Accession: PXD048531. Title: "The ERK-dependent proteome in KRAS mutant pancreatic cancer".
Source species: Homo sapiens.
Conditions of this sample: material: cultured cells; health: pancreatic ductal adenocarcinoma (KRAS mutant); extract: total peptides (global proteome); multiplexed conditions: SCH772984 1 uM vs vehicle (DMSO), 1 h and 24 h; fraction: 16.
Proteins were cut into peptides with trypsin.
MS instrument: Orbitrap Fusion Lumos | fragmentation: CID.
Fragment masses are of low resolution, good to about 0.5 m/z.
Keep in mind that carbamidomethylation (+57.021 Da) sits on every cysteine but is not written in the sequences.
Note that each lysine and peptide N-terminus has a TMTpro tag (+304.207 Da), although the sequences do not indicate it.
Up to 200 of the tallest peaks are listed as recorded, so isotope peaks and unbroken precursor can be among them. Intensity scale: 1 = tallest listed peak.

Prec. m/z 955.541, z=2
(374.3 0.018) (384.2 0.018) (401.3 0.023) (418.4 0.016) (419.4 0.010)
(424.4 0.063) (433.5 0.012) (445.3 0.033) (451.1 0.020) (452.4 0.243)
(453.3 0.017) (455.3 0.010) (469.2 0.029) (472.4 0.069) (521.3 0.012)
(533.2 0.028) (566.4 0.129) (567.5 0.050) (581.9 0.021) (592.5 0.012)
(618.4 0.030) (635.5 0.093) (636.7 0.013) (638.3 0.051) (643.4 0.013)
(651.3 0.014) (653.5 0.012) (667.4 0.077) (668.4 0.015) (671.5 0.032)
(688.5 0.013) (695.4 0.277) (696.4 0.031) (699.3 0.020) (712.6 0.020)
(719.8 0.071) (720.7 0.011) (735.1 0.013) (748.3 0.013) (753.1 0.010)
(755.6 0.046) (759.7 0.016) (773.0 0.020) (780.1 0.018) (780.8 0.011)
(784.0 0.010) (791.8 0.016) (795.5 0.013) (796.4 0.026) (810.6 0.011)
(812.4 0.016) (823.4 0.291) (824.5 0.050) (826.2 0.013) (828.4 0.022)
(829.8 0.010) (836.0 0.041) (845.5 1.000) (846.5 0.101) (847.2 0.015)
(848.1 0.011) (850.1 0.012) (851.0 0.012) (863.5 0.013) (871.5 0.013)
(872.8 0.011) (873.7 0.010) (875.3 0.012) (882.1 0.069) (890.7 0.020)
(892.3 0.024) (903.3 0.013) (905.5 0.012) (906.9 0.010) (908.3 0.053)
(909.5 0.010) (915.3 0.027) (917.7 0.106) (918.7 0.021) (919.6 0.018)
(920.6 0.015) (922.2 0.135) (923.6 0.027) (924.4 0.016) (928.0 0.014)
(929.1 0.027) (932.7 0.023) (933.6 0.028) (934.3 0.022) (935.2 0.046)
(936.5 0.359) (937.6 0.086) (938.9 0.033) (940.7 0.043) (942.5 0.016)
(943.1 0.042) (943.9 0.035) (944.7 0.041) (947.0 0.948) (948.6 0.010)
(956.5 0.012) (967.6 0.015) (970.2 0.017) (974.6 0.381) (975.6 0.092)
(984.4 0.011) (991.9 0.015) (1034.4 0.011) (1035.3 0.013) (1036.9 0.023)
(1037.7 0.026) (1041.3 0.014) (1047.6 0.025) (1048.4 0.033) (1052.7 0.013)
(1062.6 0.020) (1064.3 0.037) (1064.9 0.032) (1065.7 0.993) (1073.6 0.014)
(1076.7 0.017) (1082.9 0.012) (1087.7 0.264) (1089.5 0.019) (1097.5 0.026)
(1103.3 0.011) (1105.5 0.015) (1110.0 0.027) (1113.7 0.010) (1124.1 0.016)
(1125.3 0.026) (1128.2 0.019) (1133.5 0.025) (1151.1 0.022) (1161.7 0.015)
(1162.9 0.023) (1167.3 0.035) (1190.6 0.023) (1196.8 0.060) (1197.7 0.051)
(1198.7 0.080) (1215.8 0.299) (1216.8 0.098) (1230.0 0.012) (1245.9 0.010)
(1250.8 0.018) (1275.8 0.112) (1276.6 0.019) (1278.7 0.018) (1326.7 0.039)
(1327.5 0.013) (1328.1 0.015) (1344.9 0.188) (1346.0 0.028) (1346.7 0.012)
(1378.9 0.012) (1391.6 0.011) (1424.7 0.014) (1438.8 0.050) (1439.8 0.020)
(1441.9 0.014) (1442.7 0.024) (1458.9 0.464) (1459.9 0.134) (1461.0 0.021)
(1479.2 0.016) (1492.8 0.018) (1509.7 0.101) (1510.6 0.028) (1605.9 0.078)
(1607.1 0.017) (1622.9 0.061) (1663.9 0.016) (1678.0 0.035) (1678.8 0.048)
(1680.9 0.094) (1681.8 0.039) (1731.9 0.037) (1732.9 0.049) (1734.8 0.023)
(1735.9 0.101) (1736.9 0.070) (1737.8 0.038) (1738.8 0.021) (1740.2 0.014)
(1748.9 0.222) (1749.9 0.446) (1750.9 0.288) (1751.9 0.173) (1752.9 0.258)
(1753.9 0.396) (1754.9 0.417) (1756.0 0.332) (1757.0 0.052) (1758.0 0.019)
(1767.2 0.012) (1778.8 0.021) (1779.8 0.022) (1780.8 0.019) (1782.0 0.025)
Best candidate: FNEQIEPIYALLR
Certainty: 0.99
Not ruled out: none
Mods: only the fixed ones; Molecular formula: C83[13C]7H141N19[15N]2O24; Share of listed intensity explained: 56%; Bonds covered: 11 of 12; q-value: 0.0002; Source protein: General transcription factor IIE subunit 1 (GTF2E1, P29083); Location: 180-192; Residues the ladder does not order: P7-I8
Fragment annotation: y3 = 401.3; a1 = 424.4; b1 = 452.4; b1+i = 453.3; y4 = 472.4; b2 = 566.4; b2+i = 567.5; y5-NH3 = 618.4; y5 = 635.5; a3 = 667.4; b3 = 695.4; b3+i = 696.4; b4 = 823.4; b4+i = 824.5; y7 = 845.5; y7+i = 846.5; b5 = 936.5; b5+i = 937.6; p-H2O²⁺ = 947.0; y8 = 974.6; y8+i = 975.6; b6-H2O = 1047.6; b6 = 1065.7; y9 = 1087.7; y10-NH3 = 1198.7; y10 = 1215.8; y10+i = 1216.8; b8 = 1275.8; b8+i = 1276.6; y11 = 1344.9; y11+i = 1346.0; b9 = 1438.8; b9+i = 1439.8; y12 = 1458.9; y12+i = 1459.9; b10 = 1509.7; b10+i = 1510.6; b11-NH3 = 1605.9; b11-NH3+i = 1607.1; b11 = 1622.9; b12 = 1735.9; b12+i = 1736.9